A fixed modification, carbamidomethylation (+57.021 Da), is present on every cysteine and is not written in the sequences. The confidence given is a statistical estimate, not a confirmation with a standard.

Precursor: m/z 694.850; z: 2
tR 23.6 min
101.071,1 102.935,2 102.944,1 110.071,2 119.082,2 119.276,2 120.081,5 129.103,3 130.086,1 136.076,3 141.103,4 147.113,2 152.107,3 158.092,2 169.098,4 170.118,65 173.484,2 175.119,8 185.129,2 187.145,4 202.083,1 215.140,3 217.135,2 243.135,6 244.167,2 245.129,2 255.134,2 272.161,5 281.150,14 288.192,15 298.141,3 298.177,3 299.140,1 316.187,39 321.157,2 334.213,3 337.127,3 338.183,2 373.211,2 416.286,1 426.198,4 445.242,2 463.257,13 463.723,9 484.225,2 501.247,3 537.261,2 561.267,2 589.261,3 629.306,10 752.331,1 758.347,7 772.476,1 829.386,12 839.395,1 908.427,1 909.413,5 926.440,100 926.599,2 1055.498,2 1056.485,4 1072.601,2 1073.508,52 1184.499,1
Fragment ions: 101.071 (immonium Q), 120.081 (immonium F), 136.076 (immonium Y), 141.103 (internal PA-CO), 158.092 (y1-NH3), 169.098 (internal PA), 175.119 (y1), 217.135 (internal FP-CO), 245.129 (internal FP), 288.192 (a2), 298.141 (internal PAE), 298.177 (b2-H2O), 316.187 (b2), 321.157 (y2-NH3), 338.183 (y2), 426.198 (internal PAEQ), 445.242 (b3-H2O), 463.257 (b3), 463.723 (y7^2+), 484.225 (y3-NH3), 501.247 (y3), 537.261 (y8^2+), 589.261 (internal PAEQY), 629.306 (y4), 752.331 (internal PAEQYY), 758.347 (y5), 829.386 (y6), 908.427 (y7-H2O), 909.413 (y7-NH3), 926.440 (y7), 1055.498 (y8-H2O), 1056.485 (y8-NH3), 1073.508 (y8)
Top hit: TK(+86.04)FPAEQYYR 0.90
Mods: hydroxyisobutyrylation on K2
Elemental formula: C65H93N15O19
Explained intensity: 70%
Bond coverage: 8 of 9
Protein: Translin (Tsn, Q62348)
Location: 77-86
Organism: Mus musculus
Stretches of unproven order: T1-K2

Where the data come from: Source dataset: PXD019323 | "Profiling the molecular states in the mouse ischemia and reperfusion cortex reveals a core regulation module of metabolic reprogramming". Sample species: Mus musculus. The protease here was trypsin. Fragmentation: HCD; instrument: Q Exactive Plus.